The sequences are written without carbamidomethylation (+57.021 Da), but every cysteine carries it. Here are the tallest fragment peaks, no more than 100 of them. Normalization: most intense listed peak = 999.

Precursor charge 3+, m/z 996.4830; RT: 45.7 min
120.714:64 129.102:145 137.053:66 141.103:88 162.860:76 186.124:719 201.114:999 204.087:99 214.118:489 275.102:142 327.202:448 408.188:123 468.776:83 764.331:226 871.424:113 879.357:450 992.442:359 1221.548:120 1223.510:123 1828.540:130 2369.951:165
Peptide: NVIINEEKQEIINNDTQIDNNQCTK, good
PTMs: only the fixed ones | Elemental formula: C122H203N37O48S | Precursor mass error: -1.0 ppm | Bond coverage: 7 of 24 | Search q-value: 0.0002 | Source protein: MATH and LRR domain-containing protein PFE0570w (409395, A0A7M7GS72) | Neutral mass: 2986.427 Da
Annotation:
129.10 → y1-H2O
186.12 → a2
214.12 → b2
327.20 → b3
408.19 → y3
764.33 → y6
879.36 → y7
992.44 → y8
1221.55 → y10

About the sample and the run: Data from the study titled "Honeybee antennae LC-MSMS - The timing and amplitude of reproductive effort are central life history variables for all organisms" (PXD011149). Species sampled: Apis mellifera. The proteins were cleaved with trypsin. Instrument = Q Exactive.